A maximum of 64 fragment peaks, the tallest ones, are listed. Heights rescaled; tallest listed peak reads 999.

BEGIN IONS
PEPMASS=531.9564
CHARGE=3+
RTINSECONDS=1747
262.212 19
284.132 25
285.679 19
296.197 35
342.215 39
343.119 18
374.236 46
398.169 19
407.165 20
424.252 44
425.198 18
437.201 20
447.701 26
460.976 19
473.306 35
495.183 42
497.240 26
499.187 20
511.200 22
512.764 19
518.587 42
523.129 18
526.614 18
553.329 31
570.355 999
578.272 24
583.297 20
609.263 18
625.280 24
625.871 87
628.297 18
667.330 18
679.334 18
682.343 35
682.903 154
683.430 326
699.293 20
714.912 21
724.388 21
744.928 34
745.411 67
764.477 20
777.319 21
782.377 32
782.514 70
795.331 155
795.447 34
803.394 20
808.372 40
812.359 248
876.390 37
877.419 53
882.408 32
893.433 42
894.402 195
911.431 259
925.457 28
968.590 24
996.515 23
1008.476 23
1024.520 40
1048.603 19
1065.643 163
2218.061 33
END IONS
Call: DNNGKPWVLPVVQK (prob. 99%)
Mass error: -12.6 ppm
Intensity explained: 65%
Backbone bonds with an ion: 9 of 13
From protein: Aspartate aminotransferase (PDIGIT_LOCUS10634, A0A9W4XXC9)
Residues: 79-92
Precursor neutral mass: 1592.847 Da
Labelled peaks: y5 2+ = 285.68, PVV internal = 296.20, y3 = 374.24, b7-NH3 2+ = 398.17, PVVQ internal = 424.25, b8-NH3 2+ = 447.70, y4 = 473.31, b9 2+ = 512.76, y5-NH3 = 553.33, y5 = 570.36, b6-NH3 = 609.26, y12 2+ = 682.90, b13 2+ = 724.39, y7 = 782.51, b7-NH3 = 795.33, b7 = 812.36, b8-H2O = 893.43, b8-NH3 = 894.40, b8 = 911.43, y8 = 968.59, a9 = 996.52, b9 = 1024.52, y9-NH3 = 1048.60, y9 = 1065.64

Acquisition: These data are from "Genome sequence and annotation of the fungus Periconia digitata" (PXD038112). The sample was taken from Periconia digitata. Conditions of this sample: strain: Y3 (CNCM I-4278); material: mycelium. The proteins were cleaved with trypsin. The spectra were recorded on timsTOF Pro.